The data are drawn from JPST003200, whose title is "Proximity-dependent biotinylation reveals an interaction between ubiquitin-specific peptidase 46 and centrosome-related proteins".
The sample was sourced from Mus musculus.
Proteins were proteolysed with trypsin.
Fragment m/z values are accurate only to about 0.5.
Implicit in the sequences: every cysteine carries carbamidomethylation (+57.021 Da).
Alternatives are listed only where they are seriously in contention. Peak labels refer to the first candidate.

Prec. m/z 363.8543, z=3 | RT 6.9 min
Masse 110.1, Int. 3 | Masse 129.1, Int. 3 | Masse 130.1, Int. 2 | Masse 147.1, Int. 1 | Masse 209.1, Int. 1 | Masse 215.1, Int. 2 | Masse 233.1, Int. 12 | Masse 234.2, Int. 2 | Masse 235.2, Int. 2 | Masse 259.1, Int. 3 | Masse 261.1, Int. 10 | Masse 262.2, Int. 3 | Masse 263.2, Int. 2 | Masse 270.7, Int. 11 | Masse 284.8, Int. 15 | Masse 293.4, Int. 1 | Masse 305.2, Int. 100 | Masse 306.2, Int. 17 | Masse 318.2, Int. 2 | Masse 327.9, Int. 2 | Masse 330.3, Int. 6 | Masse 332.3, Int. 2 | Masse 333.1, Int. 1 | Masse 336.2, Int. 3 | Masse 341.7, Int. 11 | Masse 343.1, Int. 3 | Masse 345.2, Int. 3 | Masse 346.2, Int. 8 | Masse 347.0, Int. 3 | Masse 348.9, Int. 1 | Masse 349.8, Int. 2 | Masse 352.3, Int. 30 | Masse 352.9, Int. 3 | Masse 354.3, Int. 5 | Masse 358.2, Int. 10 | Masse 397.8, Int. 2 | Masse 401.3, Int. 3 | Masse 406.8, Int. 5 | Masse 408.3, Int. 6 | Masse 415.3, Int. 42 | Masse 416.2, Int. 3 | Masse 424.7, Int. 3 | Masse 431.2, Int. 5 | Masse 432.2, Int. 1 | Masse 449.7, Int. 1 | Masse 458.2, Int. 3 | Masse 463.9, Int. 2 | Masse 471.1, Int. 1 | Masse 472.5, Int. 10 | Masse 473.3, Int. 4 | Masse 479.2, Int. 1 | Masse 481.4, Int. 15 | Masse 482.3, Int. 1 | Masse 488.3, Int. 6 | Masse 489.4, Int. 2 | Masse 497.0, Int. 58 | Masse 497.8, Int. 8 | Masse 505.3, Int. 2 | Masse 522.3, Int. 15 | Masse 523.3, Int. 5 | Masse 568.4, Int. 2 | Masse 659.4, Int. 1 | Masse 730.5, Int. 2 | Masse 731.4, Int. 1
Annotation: 110.1 imm H, 129.1 y1-H2O, 233.1 a2, 261.1 y2 or b2, 284.8 b5++, 330.3 y5++, 341.7 b6++, 358.2 precursor-H2O+++, 408.3 y3, 415.3 y7++ or b7++, 431.2 b4, 432.2 b4 M+1, 472.5 b8++, 497.0 y8++, 522.3 y4, 523.3 y4 M+1
Leading candidate: PYVAHNFNK
Estimated confidence: 99%
Formula: C51H72N14O13
Mass error: +0.7 ppm
Explained intensity: 43%
Backbone bonds with an ion: 5 of 8
Measured neutral mass: 1088.541 Da
Termini: one end was not made by the enzyme